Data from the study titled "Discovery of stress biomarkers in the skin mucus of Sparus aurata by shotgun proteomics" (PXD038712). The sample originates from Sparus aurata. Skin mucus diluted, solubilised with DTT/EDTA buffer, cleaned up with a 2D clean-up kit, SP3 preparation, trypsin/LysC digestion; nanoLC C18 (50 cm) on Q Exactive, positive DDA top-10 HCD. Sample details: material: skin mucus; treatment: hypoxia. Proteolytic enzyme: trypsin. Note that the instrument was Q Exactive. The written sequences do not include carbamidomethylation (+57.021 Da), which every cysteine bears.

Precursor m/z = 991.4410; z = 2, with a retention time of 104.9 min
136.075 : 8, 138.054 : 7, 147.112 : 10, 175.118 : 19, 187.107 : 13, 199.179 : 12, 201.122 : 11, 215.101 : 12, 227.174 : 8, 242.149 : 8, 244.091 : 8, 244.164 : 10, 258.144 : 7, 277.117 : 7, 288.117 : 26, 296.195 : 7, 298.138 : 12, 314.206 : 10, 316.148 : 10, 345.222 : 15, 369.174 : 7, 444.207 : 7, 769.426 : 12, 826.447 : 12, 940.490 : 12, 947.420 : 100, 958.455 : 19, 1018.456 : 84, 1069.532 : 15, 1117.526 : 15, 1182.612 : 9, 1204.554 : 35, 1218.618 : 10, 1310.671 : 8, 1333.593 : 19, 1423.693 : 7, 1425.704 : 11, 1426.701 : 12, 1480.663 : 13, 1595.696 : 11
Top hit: DVTADFESVAPECTDAVR
How sure: confident
Modified residues: only the fixed ones
Chemical formula: C82H128N22O33S
Calculated mass: 1980.8735 Da
Bond coverage: 11 of 17
Protein: Dipeptidyl peptidase 2 (DPP7, A0A671WS71)
Position in protein: 215-232
Species: Sparus aurata
Observed mass: 1980.867 Da
Order not shown by the fragments: D1-V2, P11-D15, A16-V17
Annotation:
ion	m/z
y_8	947.42
y_9	1018.46
y_11	1204.55
internal TAD	288.12
y_1	175.12
y_12	1333.59
y_10	1117.53
y_3	345.22
a_2	187.11
y_13	1480.66
b_2	215.10
b_3-H2O	298.14
y_14	1595.70
internal VT	201.12
b_3	316.15
internal SVA	258.14
b_4-H2O	369.17
internal FE	277.12
Another precursor seems to contribute: ILSLQDQLENGPNAQLAR [z=2] - b_2 227.17, b_3 314.21, y_7 769.43, y_8 826.45, y_9 940.49, y_10 1069.53, y_11 1182.61, y_12 1310.67, y_13 1425.70